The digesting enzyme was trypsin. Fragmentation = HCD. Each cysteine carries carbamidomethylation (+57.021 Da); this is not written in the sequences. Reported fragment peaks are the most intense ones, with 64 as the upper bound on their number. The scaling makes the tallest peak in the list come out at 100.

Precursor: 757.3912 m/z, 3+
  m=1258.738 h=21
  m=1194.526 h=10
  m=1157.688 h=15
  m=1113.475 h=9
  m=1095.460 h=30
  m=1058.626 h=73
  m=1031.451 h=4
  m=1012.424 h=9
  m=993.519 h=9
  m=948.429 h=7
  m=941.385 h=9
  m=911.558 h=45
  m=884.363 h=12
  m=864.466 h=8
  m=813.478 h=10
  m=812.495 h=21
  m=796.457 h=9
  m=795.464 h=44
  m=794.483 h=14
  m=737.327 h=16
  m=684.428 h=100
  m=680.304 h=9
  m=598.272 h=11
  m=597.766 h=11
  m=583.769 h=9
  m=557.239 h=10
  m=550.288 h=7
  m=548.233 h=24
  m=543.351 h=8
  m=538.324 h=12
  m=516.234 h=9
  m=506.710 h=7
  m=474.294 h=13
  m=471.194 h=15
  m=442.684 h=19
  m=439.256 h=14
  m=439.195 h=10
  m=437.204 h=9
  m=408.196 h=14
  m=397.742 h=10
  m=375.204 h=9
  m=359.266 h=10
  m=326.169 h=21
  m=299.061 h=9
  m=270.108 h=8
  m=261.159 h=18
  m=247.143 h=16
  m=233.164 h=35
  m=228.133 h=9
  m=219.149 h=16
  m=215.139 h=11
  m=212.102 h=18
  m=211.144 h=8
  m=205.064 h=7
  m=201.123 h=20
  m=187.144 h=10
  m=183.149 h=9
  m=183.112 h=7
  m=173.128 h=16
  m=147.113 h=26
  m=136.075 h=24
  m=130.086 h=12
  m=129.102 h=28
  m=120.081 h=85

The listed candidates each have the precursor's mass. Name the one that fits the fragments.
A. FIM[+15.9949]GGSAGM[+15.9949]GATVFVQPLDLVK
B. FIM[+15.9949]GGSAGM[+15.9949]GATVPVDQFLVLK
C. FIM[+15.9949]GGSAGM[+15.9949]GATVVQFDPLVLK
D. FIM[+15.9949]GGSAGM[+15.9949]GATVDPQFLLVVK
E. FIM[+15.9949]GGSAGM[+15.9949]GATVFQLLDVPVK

Choice A, FIM[+15.9949]GGSAGM[+15.9949]GATVFVQPLDLVK.

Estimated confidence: 0.99
Marked peaks:
m/z 684.428: y6
m/z 120.081: immonium F
m/z 1058.626: y9
m/z 911.558: y8
m/z 795.464: y7-NH3
m/z 233.164: a2
m/z 1095.460: b12-H2O
m/z 129.102: y1-H2O
m/z 147.113: y1
m/z 326.169: PLD internal
m/z 812.495: y7
m/z 1258.738: y11
m/z 201.123: TV internal
m/z 261.159: b2
m/z 173.128: TV-CO internal
m/z 737.327: b8
m/z 219.149: VF-CO internal
m/z 247.143: VF internal
m/z 1157.688: y10
m/z 439.256: PLDL internal
m/z 408.196: b3
m/z 794.483: y7-H2O
m/z 474.294: y4
m/z 538.324: PLDLV internal
m/z 884.363: b9
m/z 130.086: y1-NH3
m/z 397.742: y7-H2O^2+
m/z 1194.526: b13-H2O
m/z 359.266: y3
m/z 228.133: VQ internal
m/z 941.385: b10
m/z 183.149: PL-CO internal
m/z 680.304: b7
m/z 375.204: FVQ internal
m/z 1012.424: b11
m/z 1113.475: b12
m/z 211.144: PL internal
m/z 948.429: b11-CH4SO
m/z 183.112: TV-H2O internal
m/z 205.064: M[+15.9949]G internal